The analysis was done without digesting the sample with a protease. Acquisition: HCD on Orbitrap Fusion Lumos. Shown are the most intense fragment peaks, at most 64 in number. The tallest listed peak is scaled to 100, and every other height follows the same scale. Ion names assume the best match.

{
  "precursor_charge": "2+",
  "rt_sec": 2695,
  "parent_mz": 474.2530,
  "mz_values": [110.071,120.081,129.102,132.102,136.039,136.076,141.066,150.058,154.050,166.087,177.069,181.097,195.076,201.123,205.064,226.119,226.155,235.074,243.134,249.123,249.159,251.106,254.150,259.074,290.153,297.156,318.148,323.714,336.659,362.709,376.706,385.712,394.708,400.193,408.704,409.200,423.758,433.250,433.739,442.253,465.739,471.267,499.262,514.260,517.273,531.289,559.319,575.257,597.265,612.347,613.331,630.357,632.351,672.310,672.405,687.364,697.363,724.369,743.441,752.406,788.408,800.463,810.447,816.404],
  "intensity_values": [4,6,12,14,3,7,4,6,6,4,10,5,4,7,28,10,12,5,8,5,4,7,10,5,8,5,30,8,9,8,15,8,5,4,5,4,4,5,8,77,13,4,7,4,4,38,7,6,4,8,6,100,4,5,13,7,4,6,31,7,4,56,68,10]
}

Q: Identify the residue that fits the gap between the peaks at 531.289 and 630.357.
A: Delta = 99.068; match: valine (V) (residue mass 99.068).

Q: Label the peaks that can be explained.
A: 630.357 y(5) | 442.253 precursor-CH4SO++ | 800.463 y(7) | 531.289 y(4) | 743.441 y(6) | 318.148 b(3) | 205.064 b(2) | 132.102 y(1) | 465.739 precursor-NH3++ | 177.069 a(2) | 254.150 b(3)-CH4SO | 816.404 b(7) | 612.347 y(5)-H2O | 290.153 a(3) | 243.134 y(2)-H2O | 499.262 internal-VRNE | 687.364 b(6) | 752.406 b(7)-CH4SO | 613.331 y(5)-NH3 | 408.704 b(7)++ | 400.193 b(7)-NH3++ | 514.260 y(4)-NH3 | 788.408 a(7) | 141.066 b(2)-CH4SO

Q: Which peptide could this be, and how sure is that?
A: M[Oxidation]GLVRNEL [confident]